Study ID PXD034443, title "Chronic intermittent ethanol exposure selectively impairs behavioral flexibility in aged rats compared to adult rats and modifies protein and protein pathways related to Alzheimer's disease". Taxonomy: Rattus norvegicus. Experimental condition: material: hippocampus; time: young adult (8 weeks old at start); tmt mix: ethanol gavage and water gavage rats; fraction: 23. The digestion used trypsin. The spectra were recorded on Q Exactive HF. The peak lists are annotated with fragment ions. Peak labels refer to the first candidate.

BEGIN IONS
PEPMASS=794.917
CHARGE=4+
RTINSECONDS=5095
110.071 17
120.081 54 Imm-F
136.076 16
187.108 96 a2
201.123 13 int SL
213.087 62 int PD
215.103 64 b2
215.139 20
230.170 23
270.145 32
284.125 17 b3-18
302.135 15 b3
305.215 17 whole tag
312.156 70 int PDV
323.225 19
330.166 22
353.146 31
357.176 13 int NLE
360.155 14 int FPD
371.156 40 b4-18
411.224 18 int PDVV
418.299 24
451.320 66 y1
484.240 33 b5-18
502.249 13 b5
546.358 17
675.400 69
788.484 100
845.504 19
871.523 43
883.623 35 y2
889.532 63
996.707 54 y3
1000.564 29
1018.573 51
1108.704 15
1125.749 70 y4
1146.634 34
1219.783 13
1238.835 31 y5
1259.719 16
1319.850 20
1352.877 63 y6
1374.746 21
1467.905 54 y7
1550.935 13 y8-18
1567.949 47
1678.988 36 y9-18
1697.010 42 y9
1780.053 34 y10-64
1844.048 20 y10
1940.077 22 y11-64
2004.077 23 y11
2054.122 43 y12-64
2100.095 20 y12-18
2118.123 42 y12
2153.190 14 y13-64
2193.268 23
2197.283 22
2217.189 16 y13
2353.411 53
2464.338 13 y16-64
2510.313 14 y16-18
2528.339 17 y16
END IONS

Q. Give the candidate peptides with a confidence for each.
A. DVSSLFPDVVNC[Carbamidomethyl]M[Oxidation]QTDNLELK[TMTpro]K[TMTpro] 0.95

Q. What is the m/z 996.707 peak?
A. Identity of m/z 996.707: y3 - the last 3 residues (LKK), charge 1+.